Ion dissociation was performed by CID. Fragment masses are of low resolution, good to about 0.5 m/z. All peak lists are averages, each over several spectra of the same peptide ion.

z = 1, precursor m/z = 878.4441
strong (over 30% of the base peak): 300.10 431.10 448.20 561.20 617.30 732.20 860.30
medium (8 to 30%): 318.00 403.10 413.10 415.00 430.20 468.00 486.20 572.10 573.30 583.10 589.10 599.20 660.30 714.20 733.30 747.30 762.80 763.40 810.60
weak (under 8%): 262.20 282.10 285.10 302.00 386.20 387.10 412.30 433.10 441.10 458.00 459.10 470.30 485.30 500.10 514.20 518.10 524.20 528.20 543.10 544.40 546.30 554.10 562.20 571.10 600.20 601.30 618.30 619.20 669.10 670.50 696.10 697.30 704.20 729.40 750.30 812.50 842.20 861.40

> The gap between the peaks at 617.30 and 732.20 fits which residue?
Gap: 114.90 | Match: aspartate (D) | Residue mass: 115.03

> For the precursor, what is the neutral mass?
That works out to 877.437 Da: (m/z − 1.00728) × 1.

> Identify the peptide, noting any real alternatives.
MSVIWDK (prob. 99%)

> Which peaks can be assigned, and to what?
448.20 y3, 561.20 y4, 660.30 y5, 747.30 y6, 318.00 b3, 617.30 b5, 732.20 b6, 430.20 y3-H2O, 300.10 b3-H2O, 413.10 b4-H2O, 599.20 b5-H2O, 714.20 b6-H2O, 403.10 a4, 431.10 b4 or y3-NH3, 860.30 parent-H2O, 562.20 y4 iso1, 600.20 b5-H2O iso1, 618.30 b5 iso1, 733.30 b6 iso1

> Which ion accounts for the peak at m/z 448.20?
Peak m/z 448.20 -> y3: the last 3 residues (WDK), charge 1+.